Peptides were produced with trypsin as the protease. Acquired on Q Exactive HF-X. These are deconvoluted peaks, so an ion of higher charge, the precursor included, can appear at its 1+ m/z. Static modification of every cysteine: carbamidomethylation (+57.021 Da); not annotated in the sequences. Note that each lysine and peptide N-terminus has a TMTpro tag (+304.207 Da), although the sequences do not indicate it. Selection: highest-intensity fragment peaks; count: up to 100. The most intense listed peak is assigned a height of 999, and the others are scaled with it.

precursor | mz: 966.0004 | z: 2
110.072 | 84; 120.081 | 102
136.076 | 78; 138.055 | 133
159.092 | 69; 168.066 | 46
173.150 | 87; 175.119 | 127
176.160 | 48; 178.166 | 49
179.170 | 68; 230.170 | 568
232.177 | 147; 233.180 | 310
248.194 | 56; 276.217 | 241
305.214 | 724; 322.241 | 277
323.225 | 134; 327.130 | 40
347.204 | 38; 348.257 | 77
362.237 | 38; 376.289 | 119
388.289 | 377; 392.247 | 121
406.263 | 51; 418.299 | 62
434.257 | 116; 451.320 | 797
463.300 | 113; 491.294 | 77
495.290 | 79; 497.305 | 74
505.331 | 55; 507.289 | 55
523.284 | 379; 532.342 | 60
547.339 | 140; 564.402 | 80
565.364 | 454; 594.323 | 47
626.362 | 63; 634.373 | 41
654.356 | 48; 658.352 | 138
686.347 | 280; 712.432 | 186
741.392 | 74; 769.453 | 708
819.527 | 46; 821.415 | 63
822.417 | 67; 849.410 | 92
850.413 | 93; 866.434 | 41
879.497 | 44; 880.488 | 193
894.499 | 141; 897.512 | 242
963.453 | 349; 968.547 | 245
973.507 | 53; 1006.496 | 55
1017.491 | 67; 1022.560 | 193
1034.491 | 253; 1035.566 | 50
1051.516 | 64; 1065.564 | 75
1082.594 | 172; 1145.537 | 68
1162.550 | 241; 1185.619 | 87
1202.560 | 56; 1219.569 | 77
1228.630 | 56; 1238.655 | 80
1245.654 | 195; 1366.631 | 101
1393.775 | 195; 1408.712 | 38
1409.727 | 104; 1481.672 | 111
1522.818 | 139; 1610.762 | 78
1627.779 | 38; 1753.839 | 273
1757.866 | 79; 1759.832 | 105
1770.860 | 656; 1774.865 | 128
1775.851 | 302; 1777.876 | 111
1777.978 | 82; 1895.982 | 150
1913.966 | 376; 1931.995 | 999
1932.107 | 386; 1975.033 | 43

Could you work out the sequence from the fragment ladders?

From precursor m/z 966.0004 and charge 2+, the neutral mass comes to 1929.986 Da.

y ladder from the C-terminus, baseline water + proton = 19.018:
y1 451.320: +432.302 = K(+304.21)
y2 565.364: +114.044 = N
y3 712.432: +147.068 = F
y4 769.453: +57.021 = G
y5 897.512: +128.059 = Q
y6 968.547: +71.035 = A
y7 1082.594: +114.047 = N
y8 1245.654: +163.060 = Y
y9 1408.712: +163.058 = Y
Difference between MH+ and the last y ion: 522.28 = tentatively A + M(+15.99), or M + S, after taking off the terminal +304.21, order unknown

b series, read from the N-terminus, starting from a proton (1.007):
b(n) 523.284: +522.277 = tentatively A + M(+15.99), or M + S, after taking off the terminal +304.21, order unknown
b(n) 686.347: +163.063 = Y
b(n) 849.410: +163.063 = Y
b(n) 963.453: +114.043 = N
b(n) 1034.491: +71.038 = A
b(n) 1162.550: +128.059 = Q
b(n) 1219.569: +57.019 = G
b(n) 1366.631: +147.062 = F
Mass difference, last b ion to MH+ minus H2O: 546.35 = tentatively K(+304.21) + N, order unknown

Reading, N- to C-terminus: [gap 522.277]YYNAQGFNK (unresolved stretches are given as masses).

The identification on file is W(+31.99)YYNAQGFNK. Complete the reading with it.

Gap 522.277 -> (+304.21)-W(+31.99) (522.276)
The whole peptide comes to 1929.987 Da, against 1929.986 measured.

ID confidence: good, 90%
Peak annotations:
451.320  y_1
565.364  y_2
712.432  y_3
769.453  y_4
897.512  y_5
968.547  y_6
1082.594  y_7
1245.654  y_8
1408.712  y_9
523.284  b_1
686.347  b_2
849.410  b_3
963.453  b_4
1034.491  b_5
1162.550  b_6
1219.569  b_7
1366.631  b_8
880.488  y_5-NH3
1065.564  y_7-NH3
1228.630  y_8-NH3
495.290  a_1
658.352  a_2
821.415  a_3
1006.496  a_5
120.081  Imm-F
136.076  Imm-Y
159.092  Imm-W
305.214  whole tag
822.417  a_3 iso1
850.413  b_3 iso1